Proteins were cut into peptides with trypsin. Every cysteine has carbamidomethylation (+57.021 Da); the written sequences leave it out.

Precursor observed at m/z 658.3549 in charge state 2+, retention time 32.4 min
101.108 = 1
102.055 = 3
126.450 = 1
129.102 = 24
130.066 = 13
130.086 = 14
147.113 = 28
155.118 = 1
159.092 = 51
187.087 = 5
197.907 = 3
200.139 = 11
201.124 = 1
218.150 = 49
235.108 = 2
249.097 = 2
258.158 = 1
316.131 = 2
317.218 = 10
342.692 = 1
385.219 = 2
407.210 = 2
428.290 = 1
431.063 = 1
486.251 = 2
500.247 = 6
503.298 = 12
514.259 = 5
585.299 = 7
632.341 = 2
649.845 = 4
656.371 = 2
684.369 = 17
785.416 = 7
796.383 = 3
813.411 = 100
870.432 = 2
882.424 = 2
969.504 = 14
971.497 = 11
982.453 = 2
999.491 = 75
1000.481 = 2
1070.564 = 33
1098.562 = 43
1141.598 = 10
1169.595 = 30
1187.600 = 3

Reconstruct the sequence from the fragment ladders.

Given a precursor m/z of 658.3549 and a charge of 2+, the neutral mass equals 1314.695 Da.

The y ions, taken from the C-terminus, build up from water plus a proton (19.018):
y1 147.113: +128.095 = K
y2 218.150: +71.037 = A
y3 317.218: +99.068 = V
y4 503.298: +186.080 = W
y5 632.341: +129.043 = E
Gap from the last y ion to MH+: 683.36 = unidentified residues

For the b series, read from the N-terminus and start from a proton (1.007):
b? 385.219: +384.212 = unidentified residues
b? 514.259: +129.040 = E
b? 585.299: +71.040 = A
b? 684.369: +99.070 = V
b? 813.411: +129.042 = E
b? 999.491: +186.080 = W
b? 1098.562: +99.071 = V
b? 1169.595: +71.033 = A
From the last b ion up to MH+ less water: 128.10 = K

Putting the steps together: (384.212 Da)EAVEWVAK. This is not a full sequence.

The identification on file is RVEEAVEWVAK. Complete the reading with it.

384.212: RVE, 384.212 by calculation
Peptide mass: 1314.693 Da (calculated).

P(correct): 99%
Identified fragments: y1 = 147.113, y2 = 218.150, y3 = 317.218, y4 = 503.298, y5 = 632.341, b3 = 385.219, b4 = 514.259, b5 = 585.299, b6 = 684.369, b6 2+ = 342.692, b7 = 813.411, b7 2+ = 407.210, b8 = 999.491, b8 2+ = 500.247, b9 = 1098.562, b10 = 1169.595, y1-H2O = 129.102, y1-NH3 = 130.086, y2-H2O = 200.139, y2-NH3 = 201.124, y7-NH3 = 785.416, y10-H2O = 1141.598, b7-NH3 = 796.383, a6 = 656.371, a8 = 971.497, a9 = 1070.564, p-NH3 2+ = 649.845, internal EW = 316.131, imm K = 101.108, imm E = 102.055, imm W = 159.092